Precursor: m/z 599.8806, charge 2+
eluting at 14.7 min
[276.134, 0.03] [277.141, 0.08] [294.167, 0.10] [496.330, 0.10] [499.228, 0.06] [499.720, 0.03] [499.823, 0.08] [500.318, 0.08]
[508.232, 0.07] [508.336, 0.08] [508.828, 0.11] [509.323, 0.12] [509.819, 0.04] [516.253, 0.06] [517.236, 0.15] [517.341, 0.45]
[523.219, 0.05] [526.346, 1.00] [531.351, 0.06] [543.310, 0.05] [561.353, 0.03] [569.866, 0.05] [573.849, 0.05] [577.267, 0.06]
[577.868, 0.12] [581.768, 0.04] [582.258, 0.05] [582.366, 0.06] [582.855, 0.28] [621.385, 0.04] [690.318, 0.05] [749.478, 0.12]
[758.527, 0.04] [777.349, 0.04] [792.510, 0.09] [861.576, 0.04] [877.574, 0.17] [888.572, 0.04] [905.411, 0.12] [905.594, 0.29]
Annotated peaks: 792.510 (y6), 905.594 (y7 +I), 531.351 (y8(2+) +R), 294.167 (b2 +HR), 621.385 (b5 +ITI), 749.478 (b6 +K), 877.574 (b7 +K), 517.341 (b8(2+) +R), 561.353 (y4-NH3), 888.572 (y7-NH3), 277.141 (b2-NH3), 508.336 (b8-H2O(2+)), 508.828 (b8-NH3(2+))
Potential peptides:
1. HRITIKKRF (prob. 0.99)
Modified residues: none | Elemental formula: C55H95N19O11 | Mass error: +0.7 ppm | Share of listed intensity explained: 37% | Bonds covered: 7 of 8 | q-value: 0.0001 | Organism: Homo sapiens | Precursor neutral mass: 1197.747 Da | Residues the ladder does not order: T4-I5
Likely interfering peptide: GRSSQSSSQQF, 2+, precursor 599.78. Ions: 516.253 (b5), 690.318 (b7), 777.349 (b8), 905.411 (b9)

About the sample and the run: The sample is from Homo sapiens. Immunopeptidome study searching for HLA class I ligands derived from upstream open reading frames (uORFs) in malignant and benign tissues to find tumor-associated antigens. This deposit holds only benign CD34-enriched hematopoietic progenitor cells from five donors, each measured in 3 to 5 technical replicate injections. Enzyme: none (no digestion step). For these spectra the fragmentation method was CID.